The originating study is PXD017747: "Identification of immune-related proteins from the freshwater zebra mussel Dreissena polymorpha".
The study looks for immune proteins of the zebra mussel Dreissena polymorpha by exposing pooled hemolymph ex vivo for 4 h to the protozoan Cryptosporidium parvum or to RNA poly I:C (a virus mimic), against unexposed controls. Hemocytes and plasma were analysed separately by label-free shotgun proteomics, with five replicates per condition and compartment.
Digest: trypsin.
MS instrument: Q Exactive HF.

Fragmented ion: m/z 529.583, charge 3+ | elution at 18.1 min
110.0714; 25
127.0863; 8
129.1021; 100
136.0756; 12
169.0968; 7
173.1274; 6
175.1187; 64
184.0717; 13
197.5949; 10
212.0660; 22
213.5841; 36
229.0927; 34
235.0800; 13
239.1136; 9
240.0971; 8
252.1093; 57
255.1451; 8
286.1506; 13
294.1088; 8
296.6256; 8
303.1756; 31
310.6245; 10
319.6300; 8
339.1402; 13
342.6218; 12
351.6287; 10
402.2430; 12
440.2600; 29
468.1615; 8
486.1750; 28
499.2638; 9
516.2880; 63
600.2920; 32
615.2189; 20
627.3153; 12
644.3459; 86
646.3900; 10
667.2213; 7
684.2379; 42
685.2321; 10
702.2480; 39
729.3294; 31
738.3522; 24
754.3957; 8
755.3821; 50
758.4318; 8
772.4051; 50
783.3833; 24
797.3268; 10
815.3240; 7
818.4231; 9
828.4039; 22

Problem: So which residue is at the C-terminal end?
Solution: That is arginine (R).

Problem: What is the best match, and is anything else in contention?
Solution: NHSM[Oxidation]ESLQQNVQR
P(correct): 99%

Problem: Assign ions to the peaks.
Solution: 175.1187 y1, 303.1756 y2, 402.2430 y3, 516.2880 y4, 644.3459 y5, 772.4051 y6, 252.1093 b2, 339.1402 b3, 486.1750 b4, 615.2189 b5, 702.2480 b6, 351.6287 b6++, 286.1506 y2-NH3, 499.2638 y4-NH3, 627.3153 y5-NH3, 755.3821 y6-NH3, 235.0800 b2-NH3, 468.1615 b4-H2O, 684.2379 b6-H2O, 342.6218 b6-H2O++, 797.3268 b7-H2O, 110.0714 immonium H

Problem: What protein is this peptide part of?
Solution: 60S ribosomal protein L13 (DPMN_177720, A0A9D4IKG3), residues 104 to 116.

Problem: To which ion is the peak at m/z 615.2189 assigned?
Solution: At m/z 615.2189: b5, corresponding to the first 5 residues (NHSME), charge 1+.

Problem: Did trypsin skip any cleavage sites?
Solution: None were missed.

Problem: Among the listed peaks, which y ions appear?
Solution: y1, y2, y3, y4, y5 and y6.